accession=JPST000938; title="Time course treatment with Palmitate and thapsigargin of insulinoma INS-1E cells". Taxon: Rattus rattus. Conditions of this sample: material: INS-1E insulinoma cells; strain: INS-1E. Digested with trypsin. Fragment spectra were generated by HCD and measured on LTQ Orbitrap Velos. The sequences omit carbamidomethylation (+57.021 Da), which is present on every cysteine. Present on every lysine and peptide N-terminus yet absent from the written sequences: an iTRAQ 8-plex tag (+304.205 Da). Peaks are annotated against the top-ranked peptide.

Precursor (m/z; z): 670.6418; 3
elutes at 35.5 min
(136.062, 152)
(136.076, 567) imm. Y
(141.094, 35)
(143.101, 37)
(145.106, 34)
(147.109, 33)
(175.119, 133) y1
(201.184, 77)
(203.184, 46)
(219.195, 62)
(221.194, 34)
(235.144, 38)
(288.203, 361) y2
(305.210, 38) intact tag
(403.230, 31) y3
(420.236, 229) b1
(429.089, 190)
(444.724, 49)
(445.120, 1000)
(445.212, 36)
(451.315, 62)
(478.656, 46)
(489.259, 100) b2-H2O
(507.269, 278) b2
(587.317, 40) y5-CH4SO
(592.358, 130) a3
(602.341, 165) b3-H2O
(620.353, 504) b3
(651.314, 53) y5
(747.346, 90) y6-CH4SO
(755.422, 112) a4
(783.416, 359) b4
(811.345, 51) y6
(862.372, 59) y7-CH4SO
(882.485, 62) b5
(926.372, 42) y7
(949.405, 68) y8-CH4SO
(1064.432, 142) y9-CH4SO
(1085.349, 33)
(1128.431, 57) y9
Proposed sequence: DSLYVDSDCTM(+15.99)DIR
Confidence: 99%
Lower-ranked matches: none
PTMs: oxidation on M11; Molecular formula: C75[13C]7H132N21[15N]O32S2; Precursor mass error: +0.6 ppm; Intensity explained: 65%; Bond coverage: 11 of 13; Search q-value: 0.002; Protein: Profilin-2 (Pfn2, Q9EPC6); Location: 76-89; Neutral mass: 2008.904 Da; Order not fixed by the main ion series: D6-S7, T10-M11